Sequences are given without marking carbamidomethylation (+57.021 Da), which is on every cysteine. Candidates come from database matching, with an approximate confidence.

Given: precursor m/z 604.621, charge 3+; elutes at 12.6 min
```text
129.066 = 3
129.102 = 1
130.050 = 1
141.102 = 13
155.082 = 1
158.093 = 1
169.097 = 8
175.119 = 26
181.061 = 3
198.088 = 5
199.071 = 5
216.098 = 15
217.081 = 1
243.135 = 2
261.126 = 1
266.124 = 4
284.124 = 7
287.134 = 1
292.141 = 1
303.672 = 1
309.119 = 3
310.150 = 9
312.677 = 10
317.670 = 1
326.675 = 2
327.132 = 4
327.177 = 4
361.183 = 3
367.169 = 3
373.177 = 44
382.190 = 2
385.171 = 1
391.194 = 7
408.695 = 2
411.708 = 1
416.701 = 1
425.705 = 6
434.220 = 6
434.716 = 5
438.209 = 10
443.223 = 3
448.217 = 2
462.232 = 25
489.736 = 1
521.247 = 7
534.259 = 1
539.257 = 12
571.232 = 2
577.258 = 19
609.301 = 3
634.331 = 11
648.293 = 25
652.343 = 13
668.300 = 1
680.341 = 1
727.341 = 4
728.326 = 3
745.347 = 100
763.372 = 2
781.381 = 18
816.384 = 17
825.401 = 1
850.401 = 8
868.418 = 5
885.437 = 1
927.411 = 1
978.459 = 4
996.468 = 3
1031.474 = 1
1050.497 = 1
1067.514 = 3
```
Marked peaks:
  141.102 internal AP-CO
  155.082 b2-H2O
  158.093 y1-NH3
  169.097 internal AP
  175.119 y1
  198.088 internal SQ-H2O
  199.071 internal ES-H2O
  216.098 internal SQ
  217.081 internal ES
  243.135 internal IE
  261.126 b5-H2O^2
  266.124 internal HQ
  284.124 internal PAD
  287.134 internal SQA
  292.141 b3-H2O
  310.150 b3
  317.670 b6-H2O^2
  326.675 b6^2
  361.183 y3
  367.169 internal HQT
  373.177 y7^2
  382.190 b7-H2O^2
  385.171 internal PADT
  391.194 b7^2
  408.695 y8^2
  425.705 b8-H2O^2
  434.716 b8^2
  438.209 b4
  462.232 y4
  489.736 b9-H2O^2
  521.247 b5-H2O
  534.259 b10^2
  539.257 b5
  571.232 internal PADTAD
  577.258 y5
  609.301 b12-H2O^2
  634.331 b6-H2O
  648.293 y6
  652.343 b6
  727.341 y7-H2O
  728.326 y7-NH3
  745.347 y7
  763.372 b7-H2O
  781.381 b7
  816.384 y8
  850.401 b8-H2O
  868.418 b8
  927.411 y9-NH3
  978.459 b9-H2O
  996.468 b9
  1031.474 y10
  1067.514 b10
Best candidate: TAHQTIESQAPADTADR (confident, 99%)
Modifications: none | Chemical formula: C73H118N24O30 | Theoretical neutral mass: 1810.8446 Da | Bond coverage: 13 of 16 | Source protein: Acetolactate synthase (CCNA_02185, A0A0H3CA17) | Residues: 2-18 | Organism: Caulobacter vibrioides | Order taken from the database: T1-H3, A15-D16

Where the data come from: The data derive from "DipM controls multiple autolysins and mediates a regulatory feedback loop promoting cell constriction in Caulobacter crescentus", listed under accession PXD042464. The analysed material came from Caulobacter vibrioides. Sample conditions: strain: NA1000 derivative; material: cells; extract: anti-FLAG co-immunoprecipitation after formaldehyde crosslinking. The proteins had been digested by trypsin. MS2 spectra: HCD, acquired on Q Exactive Plus.